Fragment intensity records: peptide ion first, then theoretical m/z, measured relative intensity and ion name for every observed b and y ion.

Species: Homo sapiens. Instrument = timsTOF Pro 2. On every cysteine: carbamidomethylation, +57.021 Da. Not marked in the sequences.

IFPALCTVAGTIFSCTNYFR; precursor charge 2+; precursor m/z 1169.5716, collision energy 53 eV
* 485.251	70% <y3+>
* 542.334	89% <b5+>
* 599.294	54% <y4+>
* 700.341	41% <y5+>
* 702.364	57% <b6+>
* 902.480	64% <b8+>
* 947.404	64% <y7+>
* 1094.472	51% <y8+>
* 1207.556	53% <y9+>
* 1308.604	100% <y10+>
* 1365.626	72% <y11+>
* 1535.731	34% <y13+>

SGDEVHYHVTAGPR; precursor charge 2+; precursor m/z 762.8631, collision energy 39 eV
* 260.088	43% <b3+>
* 389.130	44% <b4+>
* 488.199	41% <b5+>
* 501.278	51% <y5+>
* 600.346	52% <y6+>
* 625.258	70% <b6+>
* 737.405	100% <y7+>
* 788.321	30% <b7+>
* 900.469	52% <y8+>
* 925.380	19% <b8+>
* 1024.448	38% <b9+>
* 1037.528	35% <y9+>
* 1136.596	22% <y10+>
* 1196.533	58% <b11+>

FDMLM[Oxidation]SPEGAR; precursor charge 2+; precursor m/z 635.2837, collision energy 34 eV
* 263.103	65% <b2+>
* 394.143	45% <b3+>
* 432.220	87% <y4+>
* 763.340	100% <y7+>
* 876.424	83% <y8+>
* 1007.465	39% <y9+>

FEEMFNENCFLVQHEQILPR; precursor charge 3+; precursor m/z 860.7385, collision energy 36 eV
* 277.118	61% <b2+>
* 385.256	46% <y3+>
* 406.161	67% <b3+>
* 510.783	75% <y8++>
* 537.201	91% <b4+>
* 560.317	56% <y9++>
* 616.859	71% <y10++>
* 684.270	36% <b5+>
* 690.393	100% <y11++>
* 770.409	48% <y12++>
* 798.313	32% <b6+>
* 827.430	40% <y13++>
* 891.951	60% <y14++>
* 892.500	47% <y7+>
* 948.973	58% <y15++>
* 1020.559	59% <y8+>
* 1022.507	44% <y16++>
* 1041.398	35% <b8+>
* 1088.027	71% <y17++>
* 1119.627	32% <y9+>
* 1152.549	35% <y18++>
* 1217.070	45% <y19++>

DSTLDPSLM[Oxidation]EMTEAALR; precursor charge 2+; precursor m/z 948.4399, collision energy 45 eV
* 288.203	46% <y2+>
* 304.114	61% <b3+>
* 417.198	100% <b4+>
* 532.225	64% <b5+>
* 559.320	93% <y5+>
* 660.367	75% <y6+>
* 791.408	62% <y7+>
* 829.394	16% <b8+>
* 920.451	63% <y8+>
* 976.429	50% <b9+>
* 1067.486	56% <y9+>
* 1180.570	28% <y10+>
* 1267.602	33% <y11+>
* 1364.655	82% <y12+>
* 1537.640	7% <b14+>

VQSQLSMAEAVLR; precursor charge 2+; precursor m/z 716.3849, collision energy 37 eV
* 443.225	63% <b4+>
* 556.309	16% <b5+>
* 587.351	30% <y5+>
* 643.341	49% <b6+>
* 658.388	6% <y6+>
* 774.381	37% <b7+>
* 789.429	25% <y7+>
* 876.461	49% <y8+>
* 989.545	100% <y9+>
* 1117.603	70% <y10+>
* 1204.635	87% <y11+>